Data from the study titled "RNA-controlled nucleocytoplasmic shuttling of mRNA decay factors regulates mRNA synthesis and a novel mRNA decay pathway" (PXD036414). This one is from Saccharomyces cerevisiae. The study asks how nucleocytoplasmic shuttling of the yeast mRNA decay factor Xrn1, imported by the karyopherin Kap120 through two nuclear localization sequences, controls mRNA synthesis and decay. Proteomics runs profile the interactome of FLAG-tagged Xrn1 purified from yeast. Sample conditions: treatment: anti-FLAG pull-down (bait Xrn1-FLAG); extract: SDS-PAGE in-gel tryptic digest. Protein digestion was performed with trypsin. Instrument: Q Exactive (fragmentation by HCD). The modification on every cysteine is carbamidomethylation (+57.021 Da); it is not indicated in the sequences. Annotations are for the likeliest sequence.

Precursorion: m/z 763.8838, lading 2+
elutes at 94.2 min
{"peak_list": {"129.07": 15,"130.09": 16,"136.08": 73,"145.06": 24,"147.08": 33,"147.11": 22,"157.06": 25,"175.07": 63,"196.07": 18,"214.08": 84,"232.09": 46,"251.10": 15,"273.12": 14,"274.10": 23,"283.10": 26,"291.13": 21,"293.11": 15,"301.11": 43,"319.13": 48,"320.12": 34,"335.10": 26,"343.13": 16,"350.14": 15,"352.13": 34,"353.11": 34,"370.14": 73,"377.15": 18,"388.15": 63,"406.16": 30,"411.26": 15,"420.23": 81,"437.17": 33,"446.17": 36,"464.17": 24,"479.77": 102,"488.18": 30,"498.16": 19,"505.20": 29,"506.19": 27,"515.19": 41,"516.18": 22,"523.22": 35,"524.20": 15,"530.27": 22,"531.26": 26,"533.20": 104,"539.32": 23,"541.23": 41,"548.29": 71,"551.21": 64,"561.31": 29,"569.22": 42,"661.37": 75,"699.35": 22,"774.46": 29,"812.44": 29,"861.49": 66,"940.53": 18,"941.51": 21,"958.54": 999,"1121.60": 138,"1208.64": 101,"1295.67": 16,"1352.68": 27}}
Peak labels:
147.11 y1
420.23 y3
548.29 y4
661.37 y5
774.46 y6
861.49 y7
958.54 y8
479.77 y8^2
1121.60 y9
561.31 y9^2
1208.64 y10
1295.67 y11
1352.68 y12
175.07 b2
232.09 b3
319.13 b4
406.16 b5
569.22 b6
130.09 y1-NH3
530.27 y4-H2O
531.26 y4-NH3
940.53 y8-H2O
941.51 y8-NH3
157.06 b2-H2O
214.08 b3-H2O
301.11 b4-H2O
388.15 b5-H2O
551.21 b6-H2O
147.08 a2
291.13 a4
541.23 a6
145.06 int SG
251.10 int SY
411.26 int PSLL
539.32 int PSLLQ
699.35 int PSLLQC
136.08 imm(Y)
Proposed sequence: SSGSSYPSLLQCLK (0.99)
Intensity explained: 77%
Cleavages seen: 11 of 13
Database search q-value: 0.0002
Protein: Trypsin (P00761)
Position in protein: 134-147
Observed mass: 1525.753 Da